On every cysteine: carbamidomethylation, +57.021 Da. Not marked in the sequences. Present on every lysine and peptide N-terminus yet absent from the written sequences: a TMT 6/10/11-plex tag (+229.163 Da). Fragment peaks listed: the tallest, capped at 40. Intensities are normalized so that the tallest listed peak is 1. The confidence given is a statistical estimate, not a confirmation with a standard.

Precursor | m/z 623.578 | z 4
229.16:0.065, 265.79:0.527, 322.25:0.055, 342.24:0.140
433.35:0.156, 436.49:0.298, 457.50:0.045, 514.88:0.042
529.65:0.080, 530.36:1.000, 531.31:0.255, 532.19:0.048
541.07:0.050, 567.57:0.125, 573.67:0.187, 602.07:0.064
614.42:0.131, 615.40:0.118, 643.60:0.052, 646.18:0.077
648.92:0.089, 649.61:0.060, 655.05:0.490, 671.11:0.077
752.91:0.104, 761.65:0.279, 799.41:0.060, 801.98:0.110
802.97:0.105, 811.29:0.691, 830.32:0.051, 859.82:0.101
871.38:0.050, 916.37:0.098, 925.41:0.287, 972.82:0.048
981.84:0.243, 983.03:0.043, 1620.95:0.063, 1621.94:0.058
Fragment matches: 433.35 y2, 530.36 y3, 265.79 y3++, 643.60 y4, 322.25 y4++, 871.38 y6, 436.49 y6++, 567.57 y8++, 614.42 b4, 799.41 b6, 457.50 b7++, 514.88 b8++, 761.65 b12++, 1620.95 b13, 811.29 b13++, 859.82 b14++, 925.41 b15++, 981.84 b16++, 801.98 b13-H2O++, 916.37 b15-H2O++ or b15-NH3++, 531.31 y3 13C, 1621.94 b13 13C
Match: SSPLGQNDNSEYVPMLPGK (confidence 0.90)
Calculated monoisotopic mass: 2490.2830 Da; Backbone bonds with an ion: 11 of 18; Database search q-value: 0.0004; Organism: Homo sapiens

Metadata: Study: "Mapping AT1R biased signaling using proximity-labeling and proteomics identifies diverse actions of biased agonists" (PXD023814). The biological source of the sample is Homo sapiens. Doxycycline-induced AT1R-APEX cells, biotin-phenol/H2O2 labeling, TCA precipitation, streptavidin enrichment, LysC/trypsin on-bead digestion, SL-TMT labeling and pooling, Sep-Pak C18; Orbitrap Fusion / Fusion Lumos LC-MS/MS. Sample conditions: material: cells (streptavidin-enriched proximity-labeled proteins); genotype: doxycycline-inducible AT1R-APEX overexpression; extract: biotin-streptavidin enrichment; method: TMT multiplexed labeling, Orbitrap. Proteins were subjected to digestion with trypsin. MS/MS fragmentation: CID. The fragment scans are low resolution (about ±0.5 m/z).